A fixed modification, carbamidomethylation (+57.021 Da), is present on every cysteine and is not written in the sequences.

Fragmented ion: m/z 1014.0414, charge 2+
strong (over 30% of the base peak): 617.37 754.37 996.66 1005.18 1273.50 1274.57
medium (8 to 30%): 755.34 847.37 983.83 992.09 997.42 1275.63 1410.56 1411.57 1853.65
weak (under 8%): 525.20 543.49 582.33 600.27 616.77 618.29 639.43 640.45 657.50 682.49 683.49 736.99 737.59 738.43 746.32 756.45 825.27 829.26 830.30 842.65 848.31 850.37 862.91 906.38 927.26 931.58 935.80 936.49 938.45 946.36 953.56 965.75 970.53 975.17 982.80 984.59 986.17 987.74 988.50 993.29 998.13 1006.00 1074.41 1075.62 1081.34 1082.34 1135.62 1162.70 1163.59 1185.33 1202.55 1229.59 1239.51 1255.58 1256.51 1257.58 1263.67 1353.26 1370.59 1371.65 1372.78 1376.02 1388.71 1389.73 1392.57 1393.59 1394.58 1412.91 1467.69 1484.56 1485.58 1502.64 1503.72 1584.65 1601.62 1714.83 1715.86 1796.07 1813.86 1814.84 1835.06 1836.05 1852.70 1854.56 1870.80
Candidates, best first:
1) GRVLVNDAQKVTEGQQER - confident
Theoretical neutral mass: 2026.0556 Da
Mass error: +6.3 ppm
Taxon: Homo sapiens
Neutral mass: 2026.068 Da
Labelled peaks:
  525.20 b5
  617.37 y5
  618.29 y5 isotope
  639.43 b6
  640.45 b6 isotope
  754.37 b7
  755.34 b7 isotope
  825.27 b8
  830.30 y7-NH3
  847.37 y7
  848.31 y7 isotope
  946.36 y8
  953.56 b9
  1005.18 precursor-H2O 2+
  1162.70 b11-H2O
  1202.55 y10
  1255.58 y11-H2O
  1256.51 y11-NH3
  1257.58 y11-NH3 isotope
  1263.67 b12-H2O
  1273.50 y11
  1274.57 y11 isotope
  1370.59 y12-H2O
  1388.71 y12
  1389.73 y12 isotope
  1393.59 b13-NH3
  1394.58 b13-NH3 isotope
  1410.56 b13
  1411.57 b13 isotope
  1484.56 y13-H2O
  1485.58 y13-NH3
  1502.64 y13
  1503.72 y13 isotope
  1601.62 y14
  1813.86 y16
  1814.84 y16 isotope

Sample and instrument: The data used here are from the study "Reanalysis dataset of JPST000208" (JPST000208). Species: Homo sapiens. Recorded for this sample: material: cultured cells; health: colorectal cancer; mixed cell lines: SW480 (non-metastatic) and SW620 (metastatic). Enzymatic digestion was performed using trypsin. These spectra were measured on LTQ Orbitrap Velos. Expect fragment mass errors of up to 0.5 m/z.